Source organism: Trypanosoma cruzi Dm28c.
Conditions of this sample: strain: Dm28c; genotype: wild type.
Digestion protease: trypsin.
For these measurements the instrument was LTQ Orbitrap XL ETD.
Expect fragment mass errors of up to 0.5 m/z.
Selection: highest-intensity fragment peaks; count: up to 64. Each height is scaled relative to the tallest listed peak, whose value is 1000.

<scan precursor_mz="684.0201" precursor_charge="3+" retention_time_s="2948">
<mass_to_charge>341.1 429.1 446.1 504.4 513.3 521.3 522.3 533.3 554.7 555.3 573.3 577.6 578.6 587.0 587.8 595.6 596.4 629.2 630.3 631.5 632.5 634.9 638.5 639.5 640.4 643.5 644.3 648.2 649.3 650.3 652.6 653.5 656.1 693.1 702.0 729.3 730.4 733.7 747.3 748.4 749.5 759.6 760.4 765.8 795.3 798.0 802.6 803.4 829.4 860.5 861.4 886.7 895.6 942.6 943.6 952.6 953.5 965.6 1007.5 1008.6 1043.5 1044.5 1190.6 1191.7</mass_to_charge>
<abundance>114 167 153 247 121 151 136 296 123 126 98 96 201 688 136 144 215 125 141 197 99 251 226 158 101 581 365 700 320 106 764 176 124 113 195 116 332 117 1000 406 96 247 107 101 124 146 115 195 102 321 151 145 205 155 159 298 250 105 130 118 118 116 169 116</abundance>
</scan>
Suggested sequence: KIEENNTLTFIVDSNANK
Match confidence: very strong
Modified residues: none; Formula: C88H144N24O32; Precursor mass error: +0.3 ppm; Bonds covered: 9 of 17; Neutral mass: 2049.038 Da
Matched peaks:
y4: 446.1
y9++: 504.4
y5: 533.3
y10++: 554.7
b10-H2O++: 587.0
y6-H2O: 630.3
b11-H2O++: 643.5
y6: 648.2
y6 iso1: 649.3
b11++: 652.6
b12++: 702.0
y7-H2O: 729.3
y7: 747.3
y7 iso1: 748.4
b13++: 759.6
b14++: 803.4
b7: 829.4
y8: 860.5
y8 iso1: 861.4
b16++: 895.6
b17-H2O++: 943.6
b17++ or y17-H2O++: 952.6
y9: 1007.5
b9: 1043.5
b10: 1190.6
b10 iso1: 1191.7